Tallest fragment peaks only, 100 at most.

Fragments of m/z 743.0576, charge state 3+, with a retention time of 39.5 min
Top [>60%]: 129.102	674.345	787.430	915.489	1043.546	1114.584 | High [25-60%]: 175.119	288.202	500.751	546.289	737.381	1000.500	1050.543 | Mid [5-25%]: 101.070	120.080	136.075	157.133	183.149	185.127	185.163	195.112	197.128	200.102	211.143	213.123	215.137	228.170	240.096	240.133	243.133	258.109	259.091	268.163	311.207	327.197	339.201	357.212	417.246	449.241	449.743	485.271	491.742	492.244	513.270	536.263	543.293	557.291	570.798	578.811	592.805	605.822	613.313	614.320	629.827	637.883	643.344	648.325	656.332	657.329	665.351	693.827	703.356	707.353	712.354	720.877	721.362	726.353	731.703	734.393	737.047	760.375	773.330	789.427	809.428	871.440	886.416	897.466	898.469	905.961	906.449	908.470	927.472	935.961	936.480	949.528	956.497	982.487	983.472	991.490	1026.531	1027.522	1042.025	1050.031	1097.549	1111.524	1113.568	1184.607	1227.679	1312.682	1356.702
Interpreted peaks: 175.119 y1 +R | 288.202 y2 +L | 417.246 y3 +E | 546.289 y4 +E | 674.345 y5 +Q | 787.430 y6 +L | 915.489 y7 +Q | 1043.546 y8 +Q | 1114.584 y9 +A | 1227.679 y10 +I | 1356.702 y11 +E | 1050.031 y17 2+ | 228.170 b2 +KV | 357.212 b3 +E | 485.271 b4 +Q | 614.320 b5 +E | 871.440 b7 +EK | 1000.500 b8 +E | 500.751 b8 2+ | 1113.568 b9 +I | 557.291 b9 2+ | 1184.607 b10 +A | 592.805 b10 2+ | 1312.682 b11 +Q | 720.877 b12 2+ +Q | 905.961 b15 2+ +LQE | 656.332 y5-H2O | 657.329 y5-NH3 | 897.466 y7-H2O | 898.469 y7-NH3 | 449.241 y7-H2O 2+ | 1026.531 y8-NH3 | 513.270 y8-H2O 2+ | 1097.549 y9-NH3 | 605.822 y10-NH3 2+ | 734.393 y12-NH3 2+ | 927.472 y15-NH3 2+ | 991.490 y16-H2O 2+ | 211.143 b2-NH3 | 339.201 b3-H2O | 982.487 b8-H2O | 983.472 b8-NH3 | 491.742 b8-H2O 2+ | 492.244 b8-NH3 2+ | 648.325 b11-NH3 2+ | 712.354 b12-NH3 2+ | 737.047 p-H2O 3+ | 737.381 p-NH3 3+ | 157.133 IA-CO internal | 185.127 IA internal | 200.102 AQ internal | 215.137 EI-CO internal | 240.096 EQ-H2O internal | 243.133 EI internal | 258.109 EQ internal | 259.091 EE internal | 101.070 imm. Q | 449.743 y7-H2O 2+ iso1
Assignment: KVEQEEKEIAQQLQEELR - 99%
Modified residues: none
Monoisotopic mass: 2226.1492 Da
Precursor error: +0.8 ppm
Cleavages seen: 16 of 17
Observed mass: 2226.151 Da
Order not shown by the fragments: E6-K7

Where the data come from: Recorded for this sample: run type: standard. Which fragmentation method? HCD. No biological sample was used; the peptides were synthesised.